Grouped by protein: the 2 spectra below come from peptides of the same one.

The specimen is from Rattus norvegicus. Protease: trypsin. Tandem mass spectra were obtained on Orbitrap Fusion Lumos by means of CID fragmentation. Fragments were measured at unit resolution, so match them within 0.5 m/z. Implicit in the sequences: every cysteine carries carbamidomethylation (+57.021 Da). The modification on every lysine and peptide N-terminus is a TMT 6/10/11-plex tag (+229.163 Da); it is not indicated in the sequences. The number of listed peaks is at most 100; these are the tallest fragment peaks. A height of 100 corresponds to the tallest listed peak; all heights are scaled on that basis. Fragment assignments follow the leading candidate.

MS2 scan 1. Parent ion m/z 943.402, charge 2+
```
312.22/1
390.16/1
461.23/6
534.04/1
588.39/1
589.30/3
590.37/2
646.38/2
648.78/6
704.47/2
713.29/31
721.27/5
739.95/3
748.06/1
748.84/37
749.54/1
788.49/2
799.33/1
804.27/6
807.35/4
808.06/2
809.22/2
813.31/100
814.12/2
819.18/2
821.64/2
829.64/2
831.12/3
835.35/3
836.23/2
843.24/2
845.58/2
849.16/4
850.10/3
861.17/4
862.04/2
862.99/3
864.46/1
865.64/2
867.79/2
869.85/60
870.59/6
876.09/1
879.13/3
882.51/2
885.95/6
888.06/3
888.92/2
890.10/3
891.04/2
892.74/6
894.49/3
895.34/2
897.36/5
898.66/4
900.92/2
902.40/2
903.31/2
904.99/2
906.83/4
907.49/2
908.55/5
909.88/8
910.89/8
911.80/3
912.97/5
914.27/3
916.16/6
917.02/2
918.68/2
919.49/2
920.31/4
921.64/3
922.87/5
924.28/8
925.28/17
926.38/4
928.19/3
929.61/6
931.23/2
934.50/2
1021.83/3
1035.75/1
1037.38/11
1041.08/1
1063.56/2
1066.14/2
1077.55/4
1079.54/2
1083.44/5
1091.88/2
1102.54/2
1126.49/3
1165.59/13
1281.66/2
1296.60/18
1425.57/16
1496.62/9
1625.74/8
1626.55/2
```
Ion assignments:
ion	m/z
y4	461.23
y6 +ME	721.27
b5	807.35
b6 +T	908.55
b7 +E	1037.38
b8 +Q	1165.59
b9 +M	1296.60
b10 +E	1425.57
b11 +A	1496.62
b12 +E	1625.74
prec-H2O 2+	934.50
b12 isotope	1626.55
Peptide: SQCSDTEQMEAELE
How sure: firm

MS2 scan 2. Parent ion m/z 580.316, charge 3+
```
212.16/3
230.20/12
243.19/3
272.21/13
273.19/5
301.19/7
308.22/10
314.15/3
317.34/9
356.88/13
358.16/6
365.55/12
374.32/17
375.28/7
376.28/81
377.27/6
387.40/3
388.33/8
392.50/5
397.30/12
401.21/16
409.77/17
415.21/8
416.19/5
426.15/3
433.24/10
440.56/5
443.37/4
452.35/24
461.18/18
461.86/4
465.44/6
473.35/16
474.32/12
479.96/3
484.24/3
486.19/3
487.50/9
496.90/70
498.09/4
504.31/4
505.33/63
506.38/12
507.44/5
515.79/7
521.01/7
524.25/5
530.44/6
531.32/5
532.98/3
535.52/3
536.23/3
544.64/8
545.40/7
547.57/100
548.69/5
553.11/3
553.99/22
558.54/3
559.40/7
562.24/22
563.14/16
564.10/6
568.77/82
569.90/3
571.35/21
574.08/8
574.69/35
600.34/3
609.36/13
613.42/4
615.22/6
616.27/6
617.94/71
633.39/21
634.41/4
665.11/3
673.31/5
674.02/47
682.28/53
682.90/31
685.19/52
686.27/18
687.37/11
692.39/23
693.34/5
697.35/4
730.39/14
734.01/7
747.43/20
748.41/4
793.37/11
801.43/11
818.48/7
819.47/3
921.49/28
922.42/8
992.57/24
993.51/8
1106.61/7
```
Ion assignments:
ion	m/z
y1 +K	376.28
y2 +E	505.33
y3 +Q	633.39
y3 2+	317.34
y4 +N	747.43
y4 2+	374.32
y5 +A	818.48
y5 2+	409.77
y7 2+ +TQ	524.25
y10 2+ +LGE	674.02
b4	692.39
b5 +T	793.37
b5 2+	397.30
b6 +Q	921.49
b6 2+	461.18
b7 +A	992.57
b7 2+	496.90
b8 +N	1106.61
b8 2+	553.99
b9 2+ +Q	617.94
b10 2+ +E	682.28
y4-NH3	730.39
y5-NH3	801.43
b5-H2O 2+	388.33
b6-H2O 2+	452.35
prec-H2O 3+	574.69
y1 isotope	377.27
y3 isotope	634.41
b4 isotope	693.34
y4 isotope	748.41
y5 isotope	819.47
b6 isotope	922.42
b7 isotope	993.51
Peptide: YLGETQANQEK
How sure: firm

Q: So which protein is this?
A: Monoacylglycerol lipase ABHD2 (Abhd2, A0A0G2K337).

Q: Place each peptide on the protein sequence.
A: YLGETQANQEK (244-254), SQCSDTEQMEAELE (440-453).

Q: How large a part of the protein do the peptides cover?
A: 6% coverage, from 25 of 453 residues.